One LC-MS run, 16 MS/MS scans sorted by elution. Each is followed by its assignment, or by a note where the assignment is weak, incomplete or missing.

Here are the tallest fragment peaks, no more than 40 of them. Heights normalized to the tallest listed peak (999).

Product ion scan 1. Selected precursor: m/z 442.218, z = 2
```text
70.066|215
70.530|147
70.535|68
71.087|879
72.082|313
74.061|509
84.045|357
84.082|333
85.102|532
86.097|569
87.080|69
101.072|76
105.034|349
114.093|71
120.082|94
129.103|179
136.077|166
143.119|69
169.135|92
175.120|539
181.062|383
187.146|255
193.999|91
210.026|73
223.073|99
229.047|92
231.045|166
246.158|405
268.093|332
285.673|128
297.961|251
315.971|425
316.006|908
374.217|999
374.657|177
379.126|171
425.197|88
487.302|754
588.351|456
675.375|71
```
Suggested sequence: no confident match

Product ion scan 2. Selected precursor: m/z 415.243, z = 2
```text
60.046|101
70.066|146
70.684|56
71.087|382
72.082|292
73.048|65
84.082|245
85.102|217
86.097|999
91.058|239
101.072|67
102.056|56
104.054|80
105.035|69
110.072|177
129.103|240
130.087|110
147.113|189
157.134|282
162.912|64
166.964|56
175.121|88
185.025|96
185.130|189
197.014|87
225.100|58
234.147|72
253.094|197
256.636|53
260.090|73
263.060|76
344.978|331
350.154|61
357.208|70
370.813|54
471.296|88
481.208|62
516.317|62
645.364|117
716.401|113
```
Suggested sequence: LAELQQK 0.60 or IAEQAVAK 0.05 or anything else 0.35
Matched peaks (first sequence): 84.082 (imm. K-NH3) | 86.097 (imm. L/I) | 101.072 (imm. Q) | 102.056 (imm. E) | 129.103 (y1-H2O) | 130.087 (y1-NH3) | 147.113 (y1) | 157.134 (a2) | 185.130 (b2) | 516.317 (y4) | 645.364 (y5) | 716.401 (y6)

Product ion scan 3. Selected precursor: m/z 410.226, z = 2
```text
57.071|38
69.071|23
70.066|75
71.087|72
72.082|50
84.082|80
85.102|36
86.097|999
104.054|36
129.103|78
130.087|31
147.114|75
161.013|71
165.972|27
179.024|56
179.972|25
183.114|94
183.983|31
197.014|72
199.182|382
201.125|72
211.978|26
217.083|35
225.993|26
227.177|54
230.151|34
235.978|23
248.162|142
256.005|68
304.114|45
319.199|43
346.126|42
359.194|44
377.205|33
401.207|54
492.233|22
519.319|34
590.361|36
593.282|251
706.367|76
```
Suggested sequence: IITDETK 0.98
Elemental formula: C35H62N8O14 | Calculated mass: 818.4385 Da
Matched peaks: 84.082 (imm. K-NH3) | 86.097 (imm. L/I) | 129.103 (y1-H2O) | 130.087 (y1-NH3) | 147.114 (y1) | 199.182 (a2) | 217.083 (internal TD) | 227.177 (b2) | 230.151 (y2-H2O) | 248.162 (y2) | 346.126 (internal TDE) | 359.194 (y3-H2O) | 377.205 (y3) | 492.233 (y4) | 593.282 (y5) | 706.367 (y6)

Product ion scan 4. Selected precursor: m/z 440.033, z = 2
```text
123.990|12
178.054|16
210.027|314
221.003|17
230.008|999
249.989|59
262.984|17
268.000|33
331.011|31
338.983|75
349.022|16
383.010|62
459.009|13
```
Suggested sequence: unidentified

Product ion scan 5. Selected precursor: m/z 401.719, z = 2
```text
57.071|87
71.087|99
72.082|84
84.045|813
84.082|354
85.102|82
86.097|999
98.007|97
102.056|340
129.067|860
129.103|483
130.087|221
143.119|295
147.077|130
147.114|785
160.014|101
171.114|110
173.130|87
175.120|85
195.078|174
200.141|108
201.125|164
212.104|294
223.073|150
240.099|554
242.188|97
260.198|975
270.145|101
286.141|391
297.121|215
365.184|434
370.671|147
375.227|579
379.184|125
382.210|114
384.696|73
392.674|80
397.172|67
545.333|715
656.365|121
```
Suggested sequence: EQGIDLK 0.80 or anything else 0.20
Matched peaks: 84.045 (imm. E-H2O) | 84.082 (imm. K-NH3) | 86.097 (imm. L/I) | 102.056 (a1) | 129.103 (y1-H2O) | 130.087 (y1-NH3) | 143.119 (internal GI-CO) | 147.114 (y1) | 171.114 (internal GI) | 240.099 (b2-H2O) | 242.188 (y2-H2O) | 260.198 (y2) | 286.141 (internal GID) | 297.121 (b3-H2O) | 375.227 (y3) | 545.333 (y5) | 656.365 (y6-NH3)

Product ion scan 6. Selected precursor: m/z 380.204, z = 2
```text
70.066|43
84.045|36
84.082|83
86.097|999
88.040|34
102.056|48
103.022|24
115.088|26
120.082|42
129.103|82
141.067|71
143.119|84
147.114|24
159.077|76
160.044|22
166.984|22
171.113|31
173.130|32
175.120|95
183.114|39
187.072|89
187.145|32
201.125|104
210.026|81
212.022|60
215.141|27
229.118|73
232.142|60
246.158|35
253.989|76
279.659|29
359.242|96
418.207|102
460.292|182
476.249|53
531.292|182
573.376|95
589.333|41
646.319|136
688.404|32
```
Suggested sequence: IDLGEGR 0.80 or anything else 0.20
Matched peaks: 84.045 (imm. E-H2O) | 86.097 (imm. L/I) | 88.040 (imm. D) | 102.056 (imm. E) | 143.119 (internal LG-CO) | 159.077 (internal GE-CO) | 171.113 (internal LG) | 175.120 (y1) | 187.072 (internal GE) | 201.125 (a2) | 229.118 (b2) | 232.142 (y2) | 418.207 (y4) | 531.292 (y5) | 646.319 (y6)

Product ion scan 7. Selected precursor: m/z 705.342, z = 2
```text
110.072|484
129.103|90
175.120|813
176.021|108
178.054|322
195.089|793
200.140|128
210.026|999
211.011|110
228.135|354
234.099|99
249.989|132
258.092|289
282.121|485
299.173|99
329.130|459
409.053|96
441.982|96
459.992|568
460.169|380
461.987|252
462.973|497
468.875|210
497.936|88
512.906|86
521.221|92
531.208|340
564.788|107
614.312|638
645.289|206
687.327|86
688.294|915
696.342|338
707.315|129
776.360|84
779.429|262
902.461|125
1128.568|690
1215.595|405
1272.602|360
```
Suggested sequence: HGIDDGLPGASAGSR 0.45 or anything else 0.55
Matched peaks: 110.072 (imm. H) | 175.120 (y1) | 195.089 (b2) | 696.342 (parent-H2O++) | 1215.595 (y13) | 1272.602 (y14)

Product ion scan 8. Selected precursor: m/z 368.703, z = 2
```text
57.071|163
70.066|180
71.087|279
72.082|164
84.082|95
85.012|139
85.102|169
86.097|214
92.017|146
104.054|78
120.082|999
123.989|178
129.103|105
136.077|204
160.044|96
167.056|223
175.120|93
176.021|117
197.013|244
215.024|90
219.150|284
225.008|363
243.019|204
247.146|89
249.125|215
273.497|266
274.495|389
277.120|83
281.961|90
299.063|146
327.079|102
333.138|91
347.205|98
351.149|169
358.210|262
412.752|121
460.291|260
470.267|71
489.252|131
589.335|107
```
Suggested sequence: unassigned

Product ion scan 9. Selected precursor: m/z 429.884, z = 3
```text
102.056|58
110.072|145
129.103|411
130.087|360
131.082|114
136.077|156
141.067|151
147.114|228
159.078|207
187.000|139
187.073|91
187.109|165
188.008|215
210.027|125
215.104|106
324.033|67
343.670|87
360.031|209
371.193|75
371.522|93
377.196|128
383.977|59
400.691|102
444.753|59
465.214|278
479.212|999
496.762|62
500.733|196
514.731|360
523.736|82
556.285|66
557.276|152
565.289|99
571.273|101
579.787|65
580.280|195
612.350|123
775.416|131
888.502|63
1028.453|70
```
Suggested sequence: unassigned

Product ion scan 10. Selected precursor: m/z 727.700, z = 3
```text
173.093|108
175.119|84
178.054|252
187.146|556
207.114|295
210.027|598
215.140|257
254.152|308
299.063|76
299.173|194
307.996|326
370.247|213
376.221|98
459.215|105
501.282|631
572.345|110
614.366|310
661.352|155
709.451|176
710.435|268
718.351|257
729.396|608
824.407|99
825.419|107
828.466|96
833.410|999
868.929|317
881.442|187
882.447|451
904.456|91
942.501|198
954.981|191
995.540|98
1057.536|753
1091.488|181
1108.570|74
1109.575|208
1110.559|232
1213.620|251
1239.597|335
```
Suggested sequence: no reliable match
Several fragments fit a peptide of similar m/z: AGIGVDNVDIPAASR, 2+, precursor 727.88. Ions: 175.119 (y1) | 299.173 (b4) | 501.282 (y5) | 614.366 (y6) | 942.501 (y9) | 1213.620 (y12)

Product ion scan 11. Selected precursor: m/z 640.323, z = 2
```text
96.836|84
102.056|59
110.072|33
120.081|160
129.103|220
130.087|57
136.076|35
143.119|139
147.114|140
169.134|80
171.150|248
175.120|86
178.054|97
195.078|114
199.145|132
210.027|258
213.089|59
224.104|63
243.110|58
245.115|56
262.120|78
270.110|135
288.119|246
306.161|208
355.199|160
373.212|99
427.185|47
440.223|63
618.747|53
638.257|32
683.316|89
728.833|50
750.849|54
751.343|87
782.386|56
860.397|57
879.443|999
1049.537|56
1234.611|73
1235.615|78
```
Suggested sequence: TEGLM(+15.99)LPM(+15.99)TVR 0.40 or anything else 0.60
Matched peaks: 102.056 (imm. E) | 175.120 (y1) | 213.089 (b2-H2O) | 270.110 (b3-H2O) | 288.119 (b3) | 440.223 (y7++) | 879.443 (y7) | 1049.537 (y9)

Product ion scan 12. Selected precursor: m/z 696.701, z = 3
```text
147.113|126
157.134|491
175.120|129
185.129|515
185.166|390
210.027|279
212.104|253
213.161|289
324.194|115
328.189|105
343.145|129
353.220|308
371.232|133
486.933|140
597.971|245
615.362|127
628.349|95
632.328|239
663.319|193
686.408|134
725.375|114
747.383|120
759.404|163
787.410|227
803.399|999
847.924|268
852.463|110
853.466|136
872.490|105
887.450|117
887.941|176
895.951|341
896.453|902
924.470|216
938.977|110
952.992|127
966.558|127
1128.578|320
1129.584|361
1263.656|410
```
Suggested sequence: AIIPSNINHPESEPMIIGR 0.80 or anything else 0.20
Matched peaks: 157.134 (a2) | 175.120 (y1) | 185.129 (b2) | 686.408 (y6) | 895.951 (y16++) | 1128.578 (y10) | 1129.584 (y10 isotope)
Probably co-isolated: IVGTIPNMPEIHGDGAGVGVR, 3+, precursor 697.03. Ions: 213.161 (b2) | 371.232 (b4) | 615.362 (y7) | 787.410 (y9) | 924.470 (y10) | 1263.656 (y13)

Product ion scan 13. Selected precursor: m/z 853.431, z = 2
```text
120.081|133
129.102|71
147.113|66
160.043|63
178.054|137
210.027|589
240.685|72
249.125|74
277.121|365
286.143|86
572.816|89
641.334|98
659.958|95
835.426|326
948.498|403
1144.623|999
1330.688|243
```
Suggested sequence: FEVGEPVISMNNTLR 0.90
Elemental formula: C74H120N20O24S | Calculated mass: 1704.8505 Da
Matched peaks: 120.081 (imm. F) | 249.125 (a2) | 277.121 (b2) | 286.143 (internal EVG) | 572.816 (y10++) | 948.498 (y8) | 1144.623 (y10) | 1330.688 (y12)

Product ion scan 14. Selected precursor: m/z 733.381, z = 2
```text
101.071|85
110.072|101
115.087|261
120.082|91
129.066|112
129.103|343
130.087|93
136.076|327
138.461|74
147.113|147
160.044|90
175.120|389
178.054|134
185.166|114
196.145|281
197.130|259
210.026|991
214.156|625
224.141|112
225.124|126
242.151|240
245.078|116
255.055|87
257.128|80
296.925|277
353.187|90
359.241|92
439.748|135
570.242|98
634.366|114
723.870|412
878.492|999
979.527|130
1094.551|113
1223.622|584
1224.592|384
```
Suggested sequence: unknown

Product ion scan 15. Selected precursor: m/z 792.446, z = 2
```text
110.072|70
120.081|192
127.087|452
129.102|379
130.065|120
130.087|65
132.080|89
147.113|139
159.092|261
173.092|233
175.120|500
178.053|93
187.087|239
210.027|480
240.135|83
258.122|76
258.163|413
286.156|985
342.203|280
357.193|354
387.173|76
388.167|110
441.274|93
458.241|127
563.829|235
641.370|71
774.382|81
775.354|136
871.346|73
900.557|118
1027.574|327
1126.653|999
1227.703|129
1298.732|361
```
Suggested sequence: VWATPEGNLAATLLK 0.90
Elemental formula: C73H118N18O21 | Calculated mass: 1582.8719 Da
Matched peaks: 129.102 (y1-H2O) | 130.087 (y1-NH3) | 147.113 (y1) | 159.092 (imm. W) | 173.092 (internal AT) | 258.122 (internal WA) | 258.163 (a2) | 286.156 (b2) | 357.193 (b3) | 458.241 (b4) | 563.829 (y11++) | 900.557 (y9) | 1126.653 (y11) | 1227.703 (y12) | 1298.732 (y13)

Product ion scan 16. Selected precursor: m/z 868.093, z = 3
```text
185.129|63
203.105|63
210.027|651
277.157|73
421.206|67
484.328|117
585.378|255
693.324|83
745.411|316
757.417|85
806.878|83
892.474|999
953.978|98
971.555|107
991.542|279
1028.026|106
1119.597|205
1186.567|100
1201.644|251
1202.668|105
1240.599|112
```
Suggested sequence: LADDAGLNHGYLENQVFC(+57.02)TPVIR 0.90
Elemental formula: C114H176N32O36S | Calculated mass: 2601.2646 Da
Matched peaks: 185.129 (b2) | 277.157 (internal YL) | 484.328 (y4) | 585.378 (y5) | 745.411 (y6) | 892.474 (y7) | 991.542 (y8) | 1119.597 (y9) | 1240.599 (b12)

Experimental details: Enzymatic digestion was performed using trypsin. The data come from Q Exactive.